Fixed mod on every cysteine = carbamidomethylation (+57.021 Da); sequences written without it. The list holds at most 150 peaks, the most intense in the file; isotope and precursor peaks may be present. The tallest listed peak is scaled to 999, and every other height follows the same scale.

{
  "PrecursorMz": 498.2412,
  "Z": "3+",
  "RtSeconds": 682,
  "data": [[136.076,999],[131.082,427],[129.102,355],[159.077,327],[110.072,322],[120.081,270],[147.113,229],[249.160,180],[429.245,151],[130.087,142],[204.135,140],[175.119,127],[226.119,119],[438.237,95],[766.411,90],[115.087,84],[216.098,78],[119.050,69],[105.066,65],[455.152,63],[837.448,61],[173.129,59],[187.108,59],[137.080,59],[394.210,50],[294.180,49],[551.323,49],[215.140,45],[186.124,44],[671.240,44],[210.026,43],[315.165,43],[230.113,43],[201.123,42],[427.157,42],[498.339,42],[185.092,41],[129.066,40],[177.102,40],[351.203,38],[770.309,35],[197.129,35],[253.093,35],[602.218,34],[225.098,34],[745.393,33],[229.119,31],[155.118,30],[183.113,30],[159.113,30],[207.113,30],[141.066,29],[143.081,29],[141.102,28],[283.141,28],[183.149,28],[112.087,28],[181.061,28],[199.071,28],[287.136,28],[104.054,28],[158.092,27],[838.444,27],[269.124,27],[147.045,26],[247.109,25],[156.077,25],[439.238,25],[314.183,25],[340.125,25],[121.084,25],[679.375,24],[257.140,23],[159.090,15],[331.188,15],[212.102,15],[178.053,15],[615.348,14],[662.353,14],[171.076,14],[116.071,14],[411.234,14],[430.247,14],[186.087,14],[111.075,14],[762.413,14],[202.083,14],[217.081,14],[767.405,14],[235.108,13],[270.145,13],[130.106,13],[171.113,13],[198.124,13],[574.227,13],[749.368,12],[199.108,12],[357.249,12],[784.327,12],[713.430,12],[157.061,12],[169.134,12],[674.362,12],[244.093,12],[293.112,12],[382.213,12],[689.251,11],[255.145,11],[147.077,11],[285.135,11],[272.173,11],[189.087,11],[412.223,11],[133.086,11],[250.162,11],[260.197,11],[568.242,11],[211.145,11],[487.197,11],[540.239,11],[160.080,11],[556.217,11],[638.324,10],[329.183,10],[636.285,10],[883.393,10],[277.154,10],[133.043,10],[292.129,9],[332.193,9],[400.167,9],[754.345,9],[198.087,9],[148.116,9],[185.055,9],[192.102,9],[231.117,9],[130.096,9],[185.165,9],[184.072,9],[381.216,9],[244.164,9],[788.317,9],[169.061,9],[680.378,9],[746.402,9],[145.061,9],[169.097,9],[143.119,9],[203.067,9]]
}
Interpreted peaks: 147.113 = y1 +K; 204.135 = y2 +G; 429.245 = y4 +PQ; 615.348 = y6 +SV; 762.413 = y7 +F; 277.154 = b2 +YI; 129.102 = y1-H2O; 130.087 = y1-NH3; 186.124 = y2-H2O; 187.108 = y2-NH3; 314.183 = y3-H2O; 315.165 = y3-NH3; 411.234 = y4-H2O; 412.223 = y4-NH3; 745.393 = y7-NH3; 636.285 = b11-H2O++; 249.160 = a2; 158.092 = internal QG-CO; 169.134 = internal VP-CO; 185.055 = internal DS-H2O; 186.087 = internal QG; 197.129 = internal VP; 198.124 = internal PQ-CO; 201.123 = internal ID-CO; 203.067 = internal DS; 207.113 = internal FS-CO; 225.098 = internal DH-CO; 226.119 = internal PQ; 229.119 = internal ID; 235.108 = internal FS; 253.093 = internal DH; 257.140 = internal HF-CO; 283.141 = internal PQG; 285.135 = internal HF; 340.125 = internal SDH; 455.152 = internal DSDH; 487.197 = internal SDHF; 110.072 = imm(H); 120.081 = imm(F); 136.076 = imm(Y); 111.075 = imm(H) isotope; 121.084 = imm(F) isotope; 130.106 = y1-H2O isotope; 137.080 = imm(Y) isotope; 148.116 = y1 isotope; 250.162 = a2 isotope; 430.247 = y4 isotope; 746.402 = y7-NH3 isotope
Top candidate: YIDSDHFSVPQGK, 80%

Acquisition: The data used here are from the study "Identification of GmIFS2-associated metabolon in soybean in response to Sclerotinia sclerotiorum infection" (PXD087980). The biological material was derived from Glycine max. Sample conditions: strain: Williams 82; material: stem; genotype: GmIFS2-YFP transgenic; treatment: Sclerotinia sclerotiorum infection; extract: anti-GFP co-immunoprecipitation. Enzymatic digestion was performed using trypsin. Spectra were acquired on Q Exactive.